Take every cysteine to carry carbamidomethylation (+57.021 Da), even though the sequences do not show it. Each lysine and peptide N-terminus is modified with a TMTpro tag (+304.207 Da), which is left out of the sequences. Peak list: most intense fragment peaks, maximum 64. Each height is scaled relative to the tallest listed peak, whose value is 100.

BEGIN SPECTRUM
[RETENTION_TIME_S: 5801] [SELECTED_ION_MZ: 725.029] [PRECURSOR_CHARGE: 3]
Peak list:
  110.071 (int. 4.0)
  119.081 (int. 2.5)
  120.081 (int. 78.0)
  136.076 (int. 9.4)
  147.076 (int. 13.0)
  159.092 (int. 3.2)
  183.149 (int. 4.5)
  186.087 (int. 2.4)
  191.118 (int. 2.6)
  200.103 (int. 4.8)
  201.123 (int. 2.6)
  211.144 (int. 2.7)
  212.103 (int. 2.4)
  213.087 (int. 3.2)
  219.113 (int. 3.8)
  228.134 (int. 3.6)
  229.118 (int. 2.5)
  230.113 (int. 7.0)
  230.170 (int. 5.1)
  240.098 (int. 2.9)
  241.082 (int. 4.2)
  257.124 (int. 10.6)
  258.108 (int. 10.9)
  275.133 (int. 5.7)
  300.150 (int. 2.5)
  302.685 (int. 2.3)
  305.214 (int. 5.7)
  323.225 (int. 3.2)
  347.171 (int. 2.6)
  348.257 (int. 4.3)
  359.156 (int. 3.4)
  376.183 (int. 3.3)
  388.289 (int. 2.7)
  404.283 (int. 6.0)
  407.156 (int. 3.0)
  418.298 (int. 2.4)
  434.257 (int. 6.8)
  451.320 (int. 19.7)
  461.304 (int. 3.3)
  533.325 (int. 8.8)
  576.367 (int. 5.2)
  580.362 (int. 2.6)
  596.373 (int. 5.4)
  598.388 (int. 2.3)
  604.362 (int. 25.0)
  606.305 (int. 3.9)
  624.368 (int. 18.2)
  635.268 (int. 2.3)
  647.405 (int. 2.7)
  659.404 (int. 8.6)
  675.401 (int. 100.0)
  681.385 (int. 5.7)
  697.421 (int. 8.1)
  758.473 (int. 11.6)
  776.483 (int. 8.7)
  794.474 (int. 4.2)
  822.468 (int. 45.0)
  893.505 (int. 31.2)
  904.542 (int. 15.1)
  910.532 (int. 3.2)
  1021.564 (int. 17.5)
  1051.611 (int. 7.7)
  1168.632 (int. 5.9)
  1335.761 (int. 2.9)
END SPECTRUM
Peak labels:
y1: 147.076
y2: 275.133
y3: 376.183
b1: 434.257
b2: 533.325
b3: 604.362
b4: 675.401
b5: 822.468
b6: 893.505
b7: 1021.564
b8: 1168.632
y2-18: 257.124
y2-17: 258.108
y3-17: 359.156
a3: 576.367
a4: 647.405
a5: 794.474
internal-AF-28: 191.118
internal-AQ: 200.103
internal-DL-28: 201.123
internal-TQ-18: 212.103
internal-AF: 219.113
internal-DL: 229.118
internal-TQ: 230.113
internal-FAQ: 347.171
internal-FGSD: 407.156
F immonium: 120.081
intact tag: 305.214
Interpretation: EVAAFAQFGSDLDAATQQ
Probability correct: 0.99
Mods: only the fixed ones
Formula: C89[13C]7H146N22[15N]2O33
Bonds covered: 11 of 17
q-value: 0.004
Peptide ends: one end was not made by the enzyme

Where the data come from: The sample was taken from Rattus norvegicus. Conditions of this sample: material: hippocampus; time: young adult (8 weeks old at start); tmt mix: ethanol gavage and water gavage rats; fraction: 19. The protease here was trypsin. Which instrument? Q Exactive HF.